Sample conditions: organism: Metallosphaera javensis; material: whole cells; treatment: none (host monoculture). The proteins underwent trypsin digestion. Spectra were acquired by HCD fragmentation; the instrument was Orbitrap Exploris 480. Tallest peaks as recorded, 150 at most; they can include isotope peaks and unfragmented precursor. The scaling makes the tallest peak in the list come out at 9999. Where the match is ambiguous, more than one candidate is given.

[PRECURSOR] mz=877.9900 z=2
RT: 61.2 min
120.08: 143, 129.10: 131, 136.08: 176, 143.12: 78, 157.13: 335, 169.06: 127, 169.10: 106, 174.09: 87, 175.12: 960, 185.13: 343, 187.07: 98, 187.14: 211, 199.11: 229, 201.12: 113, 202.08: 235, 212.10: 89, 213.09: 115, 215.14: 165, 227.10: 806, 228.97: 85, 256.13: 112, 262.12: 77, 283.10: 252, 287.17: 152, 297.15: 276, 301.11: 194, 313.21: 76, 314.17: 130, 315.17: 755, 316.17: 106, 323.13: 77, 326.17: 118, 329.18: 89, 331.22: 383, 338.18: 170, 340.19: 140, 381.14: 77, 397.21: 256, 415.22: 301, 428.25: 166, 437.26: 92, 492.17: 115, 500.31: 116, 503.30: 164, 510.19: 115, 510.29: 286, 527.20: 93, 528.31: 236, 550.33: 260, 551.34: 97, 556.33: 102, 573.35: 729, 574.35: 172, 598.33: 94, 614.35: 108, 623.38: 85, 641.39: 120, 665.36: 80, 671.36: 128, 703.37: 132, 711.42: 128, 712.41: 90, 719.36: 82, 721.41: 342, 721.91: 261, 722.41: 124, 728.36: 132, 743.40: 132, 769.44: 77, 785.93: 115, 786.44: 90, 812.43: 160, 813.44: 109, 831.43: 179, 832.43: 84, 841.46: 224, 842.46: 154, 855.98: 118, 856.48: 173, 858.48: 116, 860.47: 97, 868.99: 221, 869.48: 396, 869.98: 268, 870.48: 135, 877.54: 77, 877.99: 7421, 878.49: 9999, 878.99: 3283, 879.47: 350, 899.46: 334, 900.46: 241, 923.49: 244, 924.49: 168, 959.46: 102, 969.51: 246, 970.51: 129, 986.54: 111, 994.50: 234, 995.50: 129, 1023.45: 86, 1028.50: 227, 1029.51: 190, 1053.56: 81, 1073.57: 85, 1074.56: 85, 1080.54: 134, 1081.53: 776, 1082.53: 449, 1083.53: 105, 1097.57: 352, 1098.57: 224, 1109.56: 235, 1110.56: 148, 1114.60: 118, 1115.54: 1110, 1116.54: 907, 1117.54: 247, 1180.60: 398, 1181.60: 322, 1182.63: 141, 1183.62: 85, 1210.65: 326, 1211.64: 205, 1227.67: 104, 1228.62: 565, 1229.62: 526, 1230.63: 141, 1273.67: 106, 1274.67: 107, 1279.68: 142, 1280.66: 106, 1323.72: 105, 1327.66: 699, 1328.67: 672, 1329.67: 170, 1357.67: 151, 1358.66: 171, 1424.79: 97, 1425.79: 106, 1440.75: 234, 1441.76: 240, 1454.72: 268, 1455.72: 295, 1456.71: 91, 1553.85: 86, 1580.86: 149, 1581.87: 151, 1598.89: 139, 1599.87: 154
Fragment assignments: none
Candidate: not identified
Precursor neutral mass: 1753.965 Da